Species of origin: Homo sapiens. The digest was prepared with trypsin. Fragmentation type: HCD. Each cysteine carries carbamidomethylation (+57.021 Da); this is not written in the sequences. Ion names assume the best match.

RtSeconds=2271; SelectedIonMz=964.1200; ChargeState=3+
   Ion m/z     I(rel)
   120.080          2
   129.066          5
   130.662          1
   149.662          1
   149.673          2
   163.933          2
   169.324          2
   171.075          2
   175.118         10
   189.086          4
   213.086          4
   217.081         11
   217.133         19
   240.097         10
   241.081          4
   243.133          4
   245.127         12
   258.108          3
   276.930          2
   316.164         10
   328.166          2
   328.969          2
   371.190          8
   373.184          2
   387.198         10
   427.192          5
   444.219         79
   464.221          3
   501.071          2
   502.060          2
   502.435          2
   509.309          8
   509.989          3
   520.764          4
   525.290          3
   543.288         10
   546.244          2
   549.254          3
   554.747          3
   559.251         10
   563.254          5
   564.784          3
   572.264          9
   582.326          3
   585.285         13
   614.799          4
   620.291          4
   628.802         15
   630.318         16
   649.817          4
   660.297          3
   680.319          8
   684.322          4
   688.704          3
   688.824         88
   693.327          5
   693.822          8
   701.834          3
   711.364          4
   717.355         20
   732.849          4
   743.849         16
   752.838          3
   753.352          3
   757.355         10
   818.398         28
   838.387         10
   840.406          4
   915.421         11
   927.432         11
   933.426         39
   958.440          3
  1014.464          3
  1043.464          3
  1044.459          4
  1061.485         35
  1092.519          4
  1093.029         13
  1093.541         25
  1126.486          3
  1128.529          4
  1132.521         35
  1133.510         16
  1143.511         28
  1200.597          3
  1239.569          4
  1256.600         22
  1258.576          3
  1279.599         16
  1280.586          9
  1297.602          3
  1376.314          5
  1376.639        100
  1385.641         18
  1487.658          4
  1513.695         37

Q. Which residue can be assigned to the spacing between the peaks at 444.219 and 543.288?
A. The spacing of 99.069 matches valine (V), whose residue mass is 99.068.

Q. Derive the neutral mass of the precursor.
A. With 1.00728 as the proton mass, (m/z − 1.00728) × 3 = 2889.338 Da.

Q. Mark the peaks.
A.
175.118  y1+ +R
387.198  y3+ +PD
444.219  y4+ +G
543.288  y5+ +V
630.318  y6+ +S
717.355  y7+ +S
818.398  y8+ +T
933.426  y9+ +D
1061.485  y10+ +Q
1132.521  y11+ +A
1279.599  y12+ +F
1376.639  y13+ +P
688.824  y13++
693.822  b12++
915.421  b16++
427.192  y4-NH3+
1043.464  y10-H2O+
1044.459  y10-NH3+
743.849  y14-H2O++
241.081  b2-H2O+
1126.486  b10-H2O+
1239.569  b11-H2O+
620.291  b11-H2O++
958.440  parent-NH3+++
171.075  int(TS-H2O)
189.086  int(TS)
213.086  int(PD)
217.081  int(ES)
217.133  int(PF-CO)
240.097  int(EQ-H2O)
243.133  int(EL)
245.127  int(PF)
258.108  int(EQ)
316.164  int(PFA)
371.190  int(LEQ)
373.184  int(QPF)
559.251  int(PFAQD)
660.297  int(PFAQDT)
120.080  imm(F)

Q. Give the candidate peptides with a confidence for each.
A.
1. (ac)-SEPVKEESSELEQPFAQDTSSVGPDR (confidence 90%)